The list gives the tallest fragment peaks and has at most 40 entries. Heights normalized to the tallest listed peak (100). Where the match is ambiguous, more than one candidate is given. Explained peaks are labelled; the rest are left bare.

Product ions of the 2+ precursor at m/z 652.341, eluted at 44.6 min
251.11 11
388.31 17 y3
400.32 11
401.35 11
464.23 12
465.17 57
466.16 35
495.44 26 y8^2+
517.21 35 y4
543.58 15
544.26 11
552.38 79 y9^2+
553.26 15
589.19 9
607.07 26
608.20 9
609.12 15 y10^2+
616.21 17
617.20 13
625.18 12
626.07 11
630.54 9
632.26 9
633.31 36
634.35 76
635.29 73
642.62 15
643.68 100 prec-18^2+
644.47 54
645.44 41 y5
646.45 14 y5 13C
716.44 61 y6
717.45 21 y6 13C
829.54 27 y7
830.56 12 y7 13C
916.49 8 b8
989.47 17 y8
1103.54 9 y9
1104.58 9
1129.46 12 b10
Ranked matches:
- SLNC(cam)LAKENVR 99%
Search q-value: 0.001; Organism: Borreliella burgdorferi

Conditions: The sample was sourced from Borreliella burgdorferi. The sample: run type: fraction series; strain: B31-5A4; material: cell lysate; medium: BSK-II medium; extract: glycerol gradient 10-40% fraction; fraction: fraction 5. The proteins underwent trypsin digestion. How were the spectra acquired? On LTQ Orbitrap Velos, using CID. MS2 resolution: low (0.5 m/z tolerance).